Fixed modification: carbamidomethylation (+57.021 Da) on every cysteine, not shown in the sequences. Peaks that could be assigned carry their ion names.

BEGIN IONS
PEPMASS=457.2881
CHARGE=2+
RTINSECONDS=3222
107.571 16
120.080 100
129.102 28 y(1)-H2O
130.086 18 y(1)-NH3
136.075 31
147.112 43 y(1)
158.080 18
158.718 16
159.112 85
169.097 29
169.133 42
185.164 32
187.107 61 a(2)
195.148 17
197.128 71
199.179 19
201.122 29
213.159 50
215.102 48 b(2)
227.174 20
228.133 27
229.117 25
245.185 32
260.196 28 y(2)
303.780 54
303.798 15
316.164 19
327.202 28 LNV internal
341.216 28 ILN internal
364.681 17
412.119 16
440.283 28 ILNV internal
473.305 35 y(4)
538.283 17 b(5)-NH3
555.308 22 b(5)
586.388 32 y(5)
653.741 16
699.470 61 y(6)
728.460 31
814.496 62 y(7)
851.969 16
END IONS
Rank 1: VDILNVIK
Estimated confidence: fairly high, 90%
Competing matches: VDLNILVK (very low, 10%)
Modified residues: none | Calculated mass: 912.5644 Da | Share of listed intensity explained: 39% | Bond coverage: 7 of 7 | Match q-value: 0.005 | Protein: Endothelin-converting enzyme 1-like (LOC116291405, A0A6P8HDF4) | Measured neutral mass: 912.562 Da

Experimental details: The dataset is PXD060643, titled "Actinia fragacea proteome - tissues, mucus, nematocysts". Sampled organism(s): Actinia fragacea. Protease: trypsin. Instrument = Q Exactive HF; fragmentation = HCD.